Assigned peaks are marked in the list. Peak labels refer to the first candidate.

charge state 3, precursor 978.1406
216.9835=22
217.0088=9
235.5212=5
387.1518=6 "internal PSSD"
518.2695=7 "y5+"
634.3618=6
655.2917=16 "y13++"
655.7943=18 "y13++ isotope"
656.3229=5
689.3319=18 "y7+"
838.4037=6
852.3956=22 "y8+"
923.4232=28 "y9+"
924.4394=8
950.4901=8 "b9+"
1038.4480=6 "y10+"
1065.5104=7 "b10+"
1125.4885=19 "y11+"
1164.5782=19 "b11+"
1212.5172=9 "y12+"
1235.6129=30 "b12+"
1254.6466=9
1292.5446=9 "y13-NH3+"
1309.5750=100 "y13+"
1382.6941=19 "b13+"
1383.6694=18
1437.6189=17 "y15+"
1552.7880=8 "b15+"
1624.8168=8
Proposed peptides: {"AIATDDIHIDVAFLGAPSSDAYGNANGTR": "99%"}
PTMs: none
Elemental formula: C126H194N36O45
Monoisotopic mass: 2931.3999 Da
Explained intensity: 79%
Bonds covered: 15 of 28
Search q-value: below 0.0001
From protein: Citrate lyase alpha chain (citF, A0AAX1K3X1)
Protein positions: 154-182

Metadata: Taxonomy: Streptococcus mutans serotype C. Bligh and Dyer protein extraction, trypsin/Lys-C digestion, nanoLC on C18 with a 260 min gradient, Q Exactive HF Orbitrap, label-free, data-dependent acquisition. Experimental condition: material: cytoplasmic membrane; medium: Terleckyj defined medium; genotype: sfp deletion. Digestion enzyme: trypsin. Instrument: Q Exactive HF.